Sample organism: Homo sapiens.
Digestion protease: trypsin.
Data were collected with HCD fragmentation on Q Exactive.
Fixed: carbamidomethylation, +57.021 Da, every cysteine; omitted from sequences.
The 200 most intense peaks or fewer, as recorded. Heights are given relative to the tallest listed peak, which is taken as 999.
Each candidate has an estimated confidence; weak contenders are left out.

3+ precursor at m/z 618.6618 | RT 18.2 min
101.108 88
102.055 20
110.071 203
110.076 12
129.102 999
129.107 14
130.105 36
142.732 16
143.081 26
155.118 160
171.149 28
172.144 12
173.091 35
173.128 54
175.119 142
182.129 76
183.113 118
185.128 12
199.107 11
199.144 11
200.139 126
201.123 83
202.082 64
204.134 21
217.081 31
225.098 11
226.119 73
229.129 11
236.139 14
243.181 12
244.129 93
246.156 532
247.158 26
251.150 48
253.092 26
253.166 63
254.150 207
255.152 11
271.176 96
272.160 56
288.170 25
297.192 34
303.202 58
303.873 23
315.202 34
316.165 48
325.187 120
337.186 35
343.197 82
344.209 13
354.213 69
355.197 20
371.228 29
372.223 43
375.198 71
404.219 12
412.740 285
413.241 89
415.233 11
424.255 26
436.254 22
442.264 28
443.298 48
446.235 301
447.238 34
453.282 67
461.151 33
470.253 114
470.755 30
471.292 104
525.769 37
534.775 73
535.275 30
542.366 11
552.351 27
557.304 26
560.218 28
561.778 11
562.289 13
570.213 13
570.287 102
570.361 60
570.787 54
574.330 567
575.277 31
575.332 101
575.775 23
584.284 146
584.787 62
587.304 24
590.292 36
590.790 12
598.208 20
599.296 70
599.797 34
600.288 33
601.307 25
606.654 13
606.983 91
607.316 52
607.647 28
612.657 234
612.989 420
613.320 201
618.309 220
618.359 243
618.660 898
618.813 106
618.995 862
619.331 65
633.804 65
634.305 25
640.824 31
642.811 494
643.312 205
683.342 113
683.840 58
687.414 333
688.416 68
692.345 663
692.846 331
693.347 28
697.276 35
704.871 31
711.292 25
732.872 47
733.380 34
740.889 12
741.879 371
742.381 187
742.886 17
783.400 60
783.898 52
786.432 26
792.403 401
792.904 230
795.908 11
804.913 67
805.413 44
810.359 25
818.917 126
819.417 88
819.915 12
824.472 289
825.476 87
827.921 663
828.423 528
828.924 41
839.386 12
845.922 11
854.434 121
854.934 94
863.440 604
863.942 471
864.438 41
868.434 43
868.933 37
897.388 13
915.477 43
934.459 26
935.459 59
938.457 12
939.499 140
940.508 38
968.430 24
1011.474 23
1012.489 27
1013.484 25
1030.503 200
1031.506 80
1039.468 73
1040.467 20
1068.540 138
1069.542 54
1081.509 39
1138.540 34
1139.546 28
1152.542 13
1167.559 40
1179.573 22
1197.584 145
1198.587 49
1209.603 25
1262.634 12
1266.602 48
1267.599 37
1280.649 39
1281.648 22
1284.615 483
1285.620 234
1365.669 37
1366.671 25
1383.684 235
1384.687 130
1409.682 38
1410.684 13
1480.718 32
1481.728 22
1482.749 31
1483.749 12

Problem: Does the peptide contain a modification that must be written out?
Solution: No, nothing to report.

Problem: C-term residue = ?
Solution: Arginine, i.e. R.

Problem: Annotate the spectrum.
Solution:
y1 +R	175.12
y2 +A	246.16
y3 +E	375.20
y4 +A	446.24
y5 +K	574.33
y6 +L	687.41
y6++	344.21
y7 +H	824.47
y7++	412.74
y8 +D	939.50
y8++	470.25
y9 +E	1068.54
y9++	534.78
y10 +E	1197.58
y10++	599.30
y11 +S	1284.62
y11++	642.81
y12 +V	1383.68
y12++	692.35
y13 +V	1482.75
y13++	741.88
y14++ +T	792.40
y15++ +A	827.92
y16++ +A	863.44
b2 +KA	200.14
b3 +A	271.18
b4 +T	372.22
b5 +V	471.29
b6 +V	570.36
b8 +SE	786.43
b9 +E	915.48
b10 +D	1030.50
b11 +H	1167.56
b11++	584.28
b12 +L	1280.65
b12++	640.82
b13++ +K	704.87
b15++ +AE	804.91
y2-NH3	229.13
y5-NH3	557.30
y9-H2O++	525.77
y10-H2O	1179.57
y10-H2O++	590.29
y11-H2O	1266.60
y11-H2O++	633.80
y12-H2O	1365.67
y12-H2O++	683.34
y13-H2O++	732.87
y14-H2O++	783.40
y15-H2O++	818.92
y16-H2O++	854.43
b2-H2O	182.13
b2-NH3	183.11
b3-H2O	253.17
b3-NH3	254.15
b4-H2O	354.21
b4-NH3	355.20
b5-H2O	453.28
b6-H2O	552.35
b10-H2O	1012.49
b11-H2O++	575.28
b12-H2O	1262.63
b15-H2O++	795.91
a1	101.11
a2	172.14
a3	243.18
a5	443.30
a6	542.37
prec-H2O+++	612.66
prec-NH3+++	612.99
prec+++	618.66
internal-AA	143.08
internal-VV-CO	171.15
internal-AT	173.09
internal-TV-CO	173.13
internal-VV	199.14
internal-TV	201.12
internal-SE	217.08
internal-DH-CO	225.10
internal-AAT-H2O	226.12
internal-AAT	244.13
internal-HL	251.15
internal-DH	253.09
internal-ATV	272.16
internal-AATV	343.20
internal-ATVV	371.23
internal-LKAE	442.26
internal-SEED	461.15
imm(E)	102.06
imm(H)	110.07
y2 iso1	247.16
b3-NH3 iso1	255.15
y7++ iso1	413.24
y4 iso1	447.24
y8++ iso1	470.76
y9++ iso1	535.28
y5 iso1	575.33
b11-H2O++ iso1	575.78
b11++ iso1	584.79
y10-H2O++ iso1	590.79
y10++ iso1	599.80
prec-NH3+++ iso1	613.32
prec+++ iso1	619.00
prec+++ iso2	619.33
y11-H2O++ iso1	634.31
y11++ iso1	643.31
y12-H2O++ iso1	683.84
y6 iso1	688.42
y12++ iso1	692.85
y12++ iso2	693.35
y13-H2O++ iso1	733.38
y13++ iso1	742.38
y13++ iso2	742.89
y14-H2O++ iso1	783.90
y14++ iso1	792.90
b15++ iso1	805.41
y15-H2O++ iso1	819.42
y15-H2O++ iso2	819.92
y7 iso1	825.48
y15++ iso1	828.42
y15++ iso2	828.92
y16-H2O++ iso1	854.93
y16++ iso1	863.94
y16++ iso2	864.44
y8 iso1	940.51
b10-H2O iso1	1013.48
b10 iso1	1031.51
y9 iso1	1069.54
y10 iso1	1198.59
y11-H2O iso1	1267.60
b12 iso1	1281.65
y11 iso1	1285.62
y12-H2O iso1	1366.67
y12 iso1	1384.69
y13 iso1	1483.75

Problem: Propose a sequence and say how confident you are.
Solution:
- KAATVVSEEDHLKAEAR (99%)